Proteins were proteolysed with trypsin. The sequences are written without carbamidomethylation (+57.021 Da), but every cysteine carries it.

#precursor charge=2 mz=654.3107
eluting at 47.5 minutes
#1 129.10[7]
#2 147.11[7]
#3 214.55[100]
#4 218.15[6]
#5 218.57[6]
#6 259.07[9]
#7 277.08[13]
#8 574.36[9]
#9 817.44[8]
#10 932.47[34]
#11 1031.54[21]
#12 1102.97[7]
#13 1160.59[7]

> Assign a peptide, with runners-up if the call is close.
M[+15.9949]EVDDQSGVLAK
Match confidence: 0.99

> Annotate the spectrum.
mz,ion
129.10,y1-H2O
147.11,y1
218.15,y2
259.07,b2-H2O
277.08,b2
574.36,y6
817.44,y8
932.47,y9
1031.54,y10

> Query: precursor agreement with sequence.
The expected m/z is 654.3110, making the error -0.5 ppm.